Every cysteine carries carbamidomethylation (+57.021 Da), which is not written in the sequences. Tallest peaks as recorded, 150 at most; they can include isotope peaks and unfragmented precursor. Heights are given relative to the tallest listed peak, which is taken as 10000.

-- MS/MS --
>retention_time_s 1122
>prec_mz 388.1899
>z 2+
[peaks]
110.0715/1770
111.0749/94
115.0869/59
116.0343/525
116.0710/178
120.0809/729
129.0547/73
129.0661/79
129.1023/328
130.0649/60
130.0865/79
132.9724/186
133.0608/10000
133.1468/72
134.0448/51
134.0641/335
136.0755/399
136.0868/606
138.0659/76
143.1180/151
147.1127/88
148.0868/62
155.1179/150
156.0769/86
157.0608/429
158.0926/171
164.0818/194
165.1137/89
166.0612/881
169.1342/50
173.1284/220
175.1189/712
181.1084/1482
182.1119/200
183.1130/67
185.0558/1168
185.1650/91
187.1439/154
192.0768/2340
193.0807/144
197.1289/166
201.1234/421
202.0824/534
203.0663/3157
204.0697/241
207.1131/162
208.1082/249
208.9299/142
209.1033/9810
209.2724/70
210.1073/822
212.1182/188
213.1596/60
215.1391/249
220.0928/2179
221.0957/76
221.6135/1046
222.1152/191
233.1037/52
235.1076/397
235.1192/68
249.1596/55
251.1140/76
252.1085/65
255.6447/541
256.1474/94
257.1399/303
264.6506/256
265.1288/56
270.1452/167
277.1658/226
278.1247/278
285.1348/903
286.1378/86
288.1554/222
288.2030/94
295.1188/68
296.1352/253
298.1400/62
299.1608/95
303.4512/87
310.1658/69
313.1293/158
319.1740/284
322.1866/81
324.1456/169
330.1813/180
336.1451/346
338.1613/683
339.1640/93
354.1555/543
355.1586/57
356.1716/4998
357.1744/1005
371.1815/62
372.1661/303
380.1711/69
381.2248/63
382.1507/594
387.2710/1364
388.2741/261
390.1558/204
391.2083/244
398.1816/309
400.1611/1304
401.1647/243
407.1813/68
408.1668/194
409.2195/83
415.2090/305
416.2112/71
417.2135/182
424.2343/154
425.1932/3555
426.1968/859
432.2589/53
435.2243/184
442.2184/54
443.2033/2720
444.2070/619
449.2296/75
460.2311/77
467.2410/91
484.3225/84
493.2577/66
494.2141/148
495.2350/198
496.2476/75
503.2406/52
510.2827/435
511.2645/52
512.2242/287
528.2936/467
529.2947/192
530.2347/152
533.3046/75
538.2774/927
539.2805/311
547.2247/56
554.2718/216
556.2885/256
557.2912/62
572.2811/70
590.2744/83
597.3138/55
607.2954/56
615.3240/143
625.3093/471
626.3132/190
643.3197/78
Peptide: AHFSISN
Est. probability: 95%
Also possible: n/a
Modified residues: none
Molecular formula: C34H50N10O11
Calculated mass: 774.3661 Da
Precursor error: -1.0 ppm
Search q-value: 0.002
Cleavage: one end was not made by the enzyme
Order taken from the database: A1-H2
Labelled peaks: y1 (133.0608), b2 (209.1033), b3 (356.1716), b4-H2O (425.1932), y2-NH3 (203.0663), b4 (443.2033), y2 (220.0928), immonium H (110.0715), a2 (181.1084), b3 isotope (357.1744), b5-H2O (538.2774), int HF (285.1348), b4-H2O isotope (426.1968), b2 isotope (210.1073), immonium F (120.0809), b3-H2O (338.1613), b4 isotope (444.2070), int HFS-H2O (354.1555), y2-H2O (202.0824), y1-NH3 (116.0343), b6-H2O (625.3093), a5 (528.2936), int SI (201.1234), int FS (235.1076), y1 isotope (134.0641), b5-H2O isotope (539.2805), a4 (415.2090), int HF-CO (257.1399), int HFS (372.1661), b5 (556.2885), y2-NH3 isotope (204.0697), int SIS (288.1554), int SI-CO (173.1284), a2 isotope (182.1119), a5 isotope (529.2947), b6-H2O isotope (626.3132), int FSIS (435.2243), int SIS-H2O (270.1452), int FS-CO (207.1131), a6 (615.3240), immonium H isotope (111.0749), b3-H2O isotope (339.1640), int HF isotope (286.1378), b6 (643.3197), y2 isotope (221.0957), a4 isotope (416.2112), int SI-H2O (183.1130), b5 isotope (557.2912), int HFS-H2O isotope (355.1586)

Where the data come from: The sample was sourced from Homo sapiens. Protease used: trypsin. The mass spectrometer used for acquisition was Q Exactive HF.